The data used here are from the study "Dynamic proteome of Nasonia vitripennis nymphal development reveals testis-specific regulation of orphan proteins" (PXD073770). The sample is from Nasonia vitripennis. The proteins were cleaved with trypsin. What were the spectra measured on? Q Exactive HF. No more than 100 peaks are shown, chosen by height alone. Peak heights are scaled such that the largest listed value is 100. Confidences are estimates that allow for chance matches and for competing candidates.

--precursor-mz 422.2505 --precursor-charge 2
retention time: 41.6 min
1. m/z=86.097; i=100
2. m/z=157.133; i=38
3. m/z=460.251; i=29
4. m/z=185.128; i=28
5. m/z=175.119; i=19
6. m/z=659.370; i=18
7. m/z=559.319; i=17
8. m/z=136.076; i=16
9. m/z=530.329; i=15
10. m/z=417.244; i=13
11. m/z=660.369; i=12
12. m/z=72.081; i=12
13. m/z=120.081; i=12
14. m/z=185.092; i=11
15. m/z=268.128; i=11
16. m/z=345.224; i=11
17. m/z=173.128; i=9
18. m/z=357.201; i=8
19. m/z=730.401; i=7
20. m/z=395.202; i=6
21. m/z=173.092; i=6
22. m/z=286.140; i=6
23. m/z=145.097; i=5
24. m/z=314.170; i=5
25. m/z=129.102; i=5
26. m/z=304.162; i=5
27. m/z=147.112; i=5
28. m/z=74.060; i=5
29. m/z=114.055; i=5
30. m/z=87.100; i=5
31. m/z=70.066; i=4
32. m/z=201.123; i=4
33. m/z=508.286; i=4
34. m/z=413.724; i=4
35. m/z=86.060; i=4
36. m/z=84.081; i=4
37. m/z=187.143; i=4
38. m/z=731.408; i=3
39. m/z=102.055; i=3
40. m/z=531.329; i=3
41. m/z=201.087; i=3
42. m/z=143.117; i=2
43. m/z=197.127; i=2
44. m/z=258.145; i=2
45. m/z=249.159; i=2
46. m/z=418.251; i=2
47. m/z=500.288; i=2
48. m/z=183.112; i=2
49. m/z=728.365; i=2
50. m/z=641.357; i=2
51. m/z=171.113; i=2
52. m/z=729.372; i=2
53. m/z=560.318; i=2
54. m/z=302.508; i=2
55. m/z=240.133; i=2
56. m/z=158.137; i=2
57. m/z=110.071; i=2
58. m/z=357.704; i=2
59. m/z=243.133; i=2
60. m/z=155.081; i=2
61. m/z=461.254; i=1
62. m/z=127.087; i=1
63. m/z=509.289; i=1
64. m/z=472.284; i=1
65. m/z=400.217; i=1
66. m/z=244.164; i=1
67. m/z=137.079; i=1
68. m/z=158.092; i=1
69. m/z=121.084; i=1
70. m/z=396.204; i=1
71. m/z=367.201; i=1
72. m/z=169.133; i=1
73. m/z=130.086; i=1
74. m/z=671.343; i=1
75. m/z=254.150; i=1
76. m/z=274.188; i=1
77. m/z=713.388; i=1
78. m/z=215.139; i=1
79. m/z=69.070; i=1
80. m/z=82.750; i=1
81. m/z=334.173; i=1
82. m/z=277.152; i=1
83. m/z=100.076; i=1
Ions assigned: 175.119: y1 +R | 304.162: y2 +E | 417.244: y3 +L | 530.329: y4 +I | 659.370: y5 +E | 730.401: y6 +A | 185.128: b2 +LA | 314.170: b3 +E | 158.092: y1-NH3 | 400.217: y3-NH3 | 641.357: y5-H2O | 157.133: a2 | 173.092: int AE-CO | 201.087: int AE | 215.139: int EI-CO | 243.133: int EI | 86.097: L/I immonium | 102.055: E immonium | 87.100: L/I immonium isotope | 158.137: a2 isotope | 418.251: y3 isotope | 531.329: y4 isotope | 660.369: y5 isotope | 731.408: y6 isotope
Rank 1: LAEILER
Certainty: high
Modifications: none; Formula: C37H66N10O12; Precursor error: +0.3 ppm; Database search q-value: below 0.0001; Protein's organism: Nasonia vitripennis